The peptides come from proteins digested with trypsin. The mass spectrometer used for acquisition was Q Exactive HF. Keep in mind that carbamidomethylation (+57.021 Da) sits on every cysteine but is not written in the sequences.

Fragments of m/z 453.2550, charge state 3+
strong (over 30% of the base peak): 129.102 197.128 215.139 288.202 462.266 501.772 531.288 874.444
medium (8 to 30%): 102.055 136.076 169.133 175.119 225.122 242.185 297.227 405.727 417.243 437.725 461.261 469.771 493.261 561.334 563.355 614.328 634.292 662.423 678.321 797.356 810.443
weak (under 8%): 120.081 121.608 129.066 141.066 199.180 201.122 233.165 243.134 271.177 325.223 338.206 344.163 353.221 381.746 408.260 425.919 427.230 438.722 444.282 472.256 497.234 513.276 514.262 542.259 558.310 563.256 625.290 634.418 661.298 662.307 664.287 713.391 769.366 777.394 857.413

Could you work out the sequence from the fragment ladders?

The 3+ precursor at m/z 453.2550 corresponds to a neutral mass of 1356.743 Da.

The y ladder begins at 19.018 (water plus a proton) and is read from the C-terminus:
y1 175.119: +156.101 = R
y2 288.202: +113.083 = L/I
y3 417.243: +129.041 = E
y4 531.288: +114.045 = N
y5 678.321: +147.033 = M(+15.99)
y6 777.394: +99.073 = V
y7 874.444: +97.050 = P
Gap from the last y ion to MH+: 483.31 = a gap, left open

These steps get as far as [483.31 Da]PVM[+15.9949]NELR, leaving the gaps open. L = Leu or Ile.

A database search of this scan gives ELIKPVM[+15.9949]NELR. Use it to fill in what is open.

483.31 = ELIK (calculated 483.306)
Its calculated mass is 1356.744 Da, and the precursor gives 1356.743.

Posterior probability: 99%
Fragment annotation: 175.119 is y1, 288.202 is y2, 417.243 is y3, 531.288 is y4, 678.321 is y5, 777.394 is y6, 874.444 is y7, 437.725 is y7(2+), 501.772 is y8(2+), 558.310 is y9(2+), 243.134 is b2, 271.177 is y2-17, 513.276 is y4-18, 514.262 is y4-17, 614.328 is y5-64, 661.298 is y5-17, 713.391 is y6-64, 857.413 is y7-17, 469.771 is y8-64(2+), 493.261 is y8-17(2+), 225.122 is b2-18, 338.206 is b3-18, 563.355 is b5-18, 662.423 is b6-18, 810.443 is b7-17, 405.727 is b7-17(2+), 102.055 is a1, 215.139 is a2, 169.133 is internal PV-28, 197.128 is internal PV, 242.185 is internal IK, 325.223 is internal KPV, 344.163 is internal PVM[+15.9949], 472.256 is internal KPVM[+15.9949]